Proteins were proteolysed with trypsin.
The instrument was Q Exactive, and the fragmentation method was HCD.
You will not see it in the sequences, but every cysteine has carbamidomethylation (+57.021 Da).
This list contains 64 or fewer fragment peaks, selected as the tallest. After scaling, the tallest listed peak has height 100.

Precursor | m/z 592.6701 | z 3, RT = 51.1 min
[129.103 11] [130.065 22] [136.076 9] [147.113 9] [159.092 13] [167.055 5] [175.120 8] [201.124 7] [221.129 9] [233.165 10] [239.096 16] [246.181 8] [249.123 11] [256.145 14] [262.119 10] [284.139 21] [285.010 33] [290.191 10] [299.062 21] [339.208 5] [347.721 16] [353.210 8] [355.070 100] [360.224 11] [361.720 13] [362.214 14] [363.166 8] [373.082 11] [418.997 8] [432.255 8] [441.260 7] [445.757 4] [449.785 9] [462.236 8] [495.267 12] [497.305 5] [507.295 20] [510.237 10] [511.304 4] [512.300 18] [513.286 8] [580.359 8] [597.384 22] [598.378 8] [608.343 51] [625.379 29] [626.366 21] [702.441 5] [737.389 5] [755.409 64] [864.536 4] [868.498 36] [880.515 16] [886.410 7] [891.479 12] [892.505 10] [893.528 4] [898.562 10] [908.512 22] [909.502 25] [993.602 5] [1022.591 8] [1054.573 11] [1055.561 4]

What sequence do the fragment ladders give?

For precursor m/z 592.6701 and charge 3+: neutral mass 1774.988 Da.

Starting from water plus a proton (19.018), the y series reads from the C-terminus:
y1 147.113: +128.095 = K
y2 246.181: +99.068 = V
y3 360.224: +114.043 = N
y4 507.295: +147.071 = F
y5 608.343: +101.048 = T
y6 755.409: +147.066 = F
y7 868.498: +113.089 = L/I
y8 1054.573: +186.075 = W
Step from the final y ion to the whole peptide (MH+): 721.42 = residues not identified by this step

b ladder from the N-terminus, baseline proton = 1.007:
b? 512.300: +511.293 = residues not identified by this step
b? 625.379: +113.079 = L/I
b? 908.512: +283.133 = maybe P + W; order not shown

Given the precursor mass, the b ion at 625.379 and the y ion at 1054.573 break bonds that are 97.05 apart: P

These steps get as far as [511.293 Da]LPWLFTFNVK, leaving the gaps open. I and L are not distinguished.

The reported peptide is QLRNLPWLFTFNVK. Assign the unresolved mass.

- QLRN: calculated 511.287, observed 511.293
Whole peptide: calculated 1774.988 Da, measured 1774.988.

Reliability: confident
Assigned peaks: {"147.11": "y1", "246.18": "y2", "360.22": "y3", "507.30": "y4", "608.34": "y5", "755.41": "y6", "868.50": "y7", "1054.57": "y8", "512.30": "b4", "625.38": "b5", "361.72": "b6++", "908.51": "b7", "511.30": "b8++", "129.10": "y1-H2O", "737.39": "y6-H2O", "495.27": "b4-NH3", "353.21": "b6-NH3++", "891.48": "b7-NH3", "445.76": "b7-H2O++", "597.38": "a5", "880.52": "a7", "363.17": "TFN internal", "462.24": "TFNV internal", "510.24": "FTFN internal", "159.09": "immonium W"}